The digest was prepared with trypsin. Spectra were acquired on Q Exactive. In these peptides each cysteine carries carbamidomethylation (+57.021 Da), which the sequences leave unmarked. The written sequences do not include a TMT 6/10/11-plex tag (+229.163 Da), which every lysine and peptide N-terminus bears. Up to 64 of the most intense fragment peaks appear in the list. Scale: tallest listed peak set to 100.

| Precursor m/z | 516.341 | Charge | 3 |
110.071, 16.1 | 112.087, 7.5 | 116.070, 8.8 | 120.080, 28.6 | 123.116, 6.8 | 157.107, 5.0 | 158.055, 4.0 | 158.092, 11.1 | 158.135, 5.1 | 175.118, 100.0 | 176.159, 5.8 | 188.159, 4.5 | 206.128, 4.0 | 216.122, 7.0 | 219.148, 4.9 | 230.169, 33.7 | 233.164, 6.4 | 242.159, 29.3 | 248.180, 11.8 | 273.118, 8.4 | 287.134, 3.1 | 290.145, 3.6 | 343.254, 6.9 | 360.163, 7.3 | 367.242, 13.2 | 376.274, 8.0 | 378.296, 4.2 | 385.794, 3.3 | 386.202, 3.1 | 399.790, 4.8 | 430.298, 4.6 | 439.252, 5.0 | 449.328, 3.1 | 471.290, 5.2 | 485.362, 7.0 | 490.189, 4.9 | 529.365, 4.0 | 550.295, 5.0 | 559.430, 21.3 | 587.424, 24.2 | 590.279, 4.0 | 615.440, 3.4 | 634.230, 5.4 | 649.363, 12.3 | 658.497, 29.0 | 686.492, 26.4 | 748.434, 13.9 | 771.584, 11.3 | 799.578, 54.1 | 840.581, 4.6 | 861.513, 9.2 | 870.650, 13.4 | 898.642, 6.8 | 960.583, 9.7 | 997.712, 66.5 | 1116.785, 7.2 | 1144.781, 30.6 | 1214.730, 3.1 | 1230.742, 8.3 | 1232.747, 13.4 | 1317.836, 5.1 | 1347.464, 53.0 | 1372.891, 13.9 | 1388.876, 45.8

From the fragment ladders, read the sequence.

With a charge of 3+, the precursor at m/z 516.341 amounts to 1546.001 Da as a neutral molecule.

y series from the C-terminal end, starting value H2O + H+ (19.018):
y1 175.118: +156.100 = R
y2 290.145: +115.027 = D
y4 550.295: +260.150 = a gap that fits F + L/I (order open)
y5 649.363: +99.068 = V
y6 748.434: +99.071 = V
y7 861.513: +113.079 = L/I
y8 960.583: +99.070 = V
MH+ - last y ion: 586.43 = K(+229.16) with the terminal +229.16

Stepping through the b ions from the N-terminus, beginning from a proton (1.007):
b1 587.424: +586.417 = K(+229.16) with the terminal +229.16
b2 686.492: +99.068 = V
b3 799.578: +113.086 = L/I
b4 898.642: +99.064 = V
b5 997.712: +99.070 = V
b6 1144.781: +147.069 = F
b8 1372.891: +228.110 = a gap that fits D + L/I, or E + V, or M + P (order open)
Last b -> MH+ - H2O (whole peptide): 156.11 = R

Given the precursor mass, the b ion at 1144.781 and the y ion at 290.145 break bonds that are 113.09 apart: L/I

Result: KVLVVFIDR, 1546.001 Da (calculated). Caveat: nothing in these steps tells L from I.

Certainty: 99%
Peak identities: 175.118 [y1], 997.712 [b5], 799.578 [b3], 230.169 [tag ion], 1144.781 [b6], 658.497 [a2], 120.080 [immonium F], 686.492 [b2], 587.424 [b1], 559.430 [a1], 748.434 [y6], 1372.891 [b8], 870.650 [a4], 649.363 [y5], 771.584 [a3], 158.092 [y1-NH3], 960.583 [y8], 861.513 [y7], 273.118 [y2-NH3], 112.087 [immonium R-NH3], 1116.785 [a6], 898.642 [b4], 550.295 [y4], 157.107 [y1-H2O], 290.145 [y2], 386.202 [y3-NH3]